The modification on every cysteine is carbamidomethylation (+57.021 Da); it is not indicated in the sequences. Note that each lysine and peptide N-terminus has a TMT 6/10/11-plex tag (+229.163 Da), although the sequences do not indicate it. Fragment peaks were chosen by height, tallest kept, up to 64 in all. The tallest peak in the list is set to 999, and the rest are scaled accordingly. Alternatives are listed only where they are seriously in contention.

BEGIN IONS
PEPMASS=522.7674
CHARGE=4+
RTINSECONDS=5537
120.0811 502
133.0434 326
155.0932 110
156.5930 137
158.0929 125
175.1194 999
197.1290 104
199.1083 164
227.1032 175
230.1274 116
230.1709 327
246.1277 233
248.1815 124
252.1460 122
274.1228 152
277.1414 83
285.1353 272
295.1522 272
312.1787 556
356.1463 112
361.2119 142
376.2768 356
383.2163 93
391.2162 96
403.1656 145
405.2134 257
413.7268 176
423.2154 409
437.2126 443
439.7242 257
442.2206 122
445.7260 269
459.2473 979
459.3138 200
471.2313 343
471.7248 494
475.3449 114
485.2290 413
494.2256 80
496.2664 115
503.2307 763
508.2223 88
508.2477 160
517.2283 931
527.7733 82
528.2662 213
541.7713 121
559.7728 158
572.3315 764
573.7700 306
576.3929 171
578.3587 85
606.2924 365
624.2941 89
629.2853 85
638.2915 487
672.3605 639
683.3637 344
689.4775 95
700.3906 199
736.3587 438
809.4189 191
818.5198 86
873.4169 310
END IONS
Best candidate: MM[Oxidation]LDHCLELQLFHR (95%)
Precursor error: +4.2 ppm
Cleavages seen: 12 of 13
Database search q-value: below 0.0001
What each peak is: 120.0811 = immonium F; 133.0434 = immonium C(cam); 156.5930 = y2++; 158.0929 = y1-NH3+; 175.1194 = y1+; 230.1274 = y3++; 230.1709 = whole tag; 246.1277 = CL-CO internal; 274.1228 = CL internal; 285.1353 = FH internal; 295.1522 = y2-NH3+; 312.1787 = y2+; 361.2119 = b1+; 403.1656 = CLE internal; 437.2126 = b5++; 442.2206 = y3-NH3+; 459.2473 = y3+; 508.2223 = b6-H2O++; 508.2477 = b2+; 517.2283 = b6++; 572.3315 = y4+; 573.7700 = b7++; 629.2853 = b8-H2O++; 638.2915 = b8++; 672.3605 = b4-CH4SO+; 683.3637 = y5-NH3+; 700.3906 = y5+; 736.3587 = b4+; 809.4189 = b5-CH4SO+; 873.4169 = b5+

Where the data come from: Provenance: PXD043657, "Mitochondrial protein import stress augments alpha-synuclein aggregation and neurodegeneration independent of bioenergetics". The sample material stems from Mus musculus. Recorded for this sample: material: spinal cord, Triton X-100 insoluble fraction; extract: 0.5% Triton X-100 insoluble fraction. Cleavage enzyme: trypsin. Instrument used: Orbitrap Fusion Lumos.